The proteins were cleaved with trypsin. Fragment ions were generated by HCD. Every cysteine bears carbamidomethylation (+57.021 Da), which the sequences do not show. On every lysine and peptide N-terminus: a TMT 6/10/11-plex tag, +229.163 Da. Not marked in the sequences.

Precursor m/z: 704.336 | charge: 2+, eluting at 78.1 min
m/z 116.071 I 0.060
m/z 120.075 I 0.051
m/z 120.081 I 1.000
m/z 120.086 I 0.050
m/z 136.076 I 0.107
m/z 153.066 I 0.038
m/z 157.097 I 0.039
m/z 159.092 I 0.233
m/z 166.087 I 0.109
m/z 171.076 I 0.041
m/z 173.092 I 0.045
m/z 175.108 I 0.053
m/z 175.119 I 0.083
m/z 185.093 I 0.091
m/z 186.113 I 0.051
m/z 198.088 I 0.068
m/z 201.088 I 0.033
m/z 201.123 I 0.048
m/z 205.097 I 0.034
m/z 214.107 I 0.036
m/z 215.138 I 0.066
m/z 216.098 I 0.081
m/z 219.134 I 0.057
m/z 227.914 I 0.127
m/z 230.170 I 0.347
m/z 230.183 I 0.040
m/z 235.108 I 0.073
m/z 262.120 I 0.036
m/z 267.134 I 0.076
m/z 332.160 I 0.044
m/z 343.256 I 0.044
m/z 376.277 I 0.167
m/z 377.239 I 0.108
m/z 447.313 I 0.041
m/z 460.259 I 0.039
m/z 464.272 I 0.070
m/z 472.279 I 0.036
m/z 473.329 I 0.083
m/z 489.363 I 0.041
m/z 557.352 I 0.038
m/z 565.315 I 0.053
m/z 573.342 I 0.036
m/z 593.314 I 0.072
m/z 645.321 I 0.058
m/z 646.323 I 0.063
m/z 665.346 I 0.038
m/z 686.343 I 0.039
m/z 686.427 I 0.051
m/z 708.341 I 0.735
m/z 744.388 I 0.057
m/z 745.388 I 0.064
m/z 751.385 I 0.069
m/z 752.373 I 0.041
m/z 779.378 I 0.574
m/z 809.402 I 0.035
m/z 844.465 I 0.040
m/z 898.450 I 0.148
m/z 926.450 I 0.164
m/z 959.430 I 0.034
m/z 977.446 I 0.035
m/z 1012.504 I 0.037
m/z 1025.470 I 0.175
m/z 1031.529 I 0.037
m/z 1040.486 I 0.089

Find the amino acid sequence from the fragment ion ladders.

Precursor at m/z 704.336 and 2+, hence neutral mass 1406.657 Da.

Reading the b ions from the N-terminus, with a proton (1.007) as the start:
b1 377.239: +376.232 = F with the terminal +229.16
b2 464.272: +87.033 = S
b3 593.314: +129.042 = E
b4 708.341: +115.027 = D
b5 779.378: +71.037 = A
b6 926.450: +147.072 = F
b7 1040.486: +114.036 = N
End of the b ladder to MH+ - H2O: 349.17 = residues not identified by this step

From these steps alone: FSEDAFN{349.17}.

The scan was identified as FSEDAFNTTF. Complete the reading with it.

TTF weighs 349.164, for the gap of 349.17.
Whole peptide: calculated 1406.656 Da, measured 1406.657.

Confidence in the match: 99%
Interpreted peaks: {"immonium F": 120.081, "y1": 166.087, "int NT-H2O": 198.088, "int NT": 216.098, "tag ion": 230.170, "int FN": 262.120, "y2": 267.134, "b1": 377.239, "b2": 464.272, "a3": 565.315, "b3": 593.314, "b4": 708.341, "a5": 751.385, "b5": 779.378, "a6": 898.450, "b6": 926.450, "b7": 1040.486}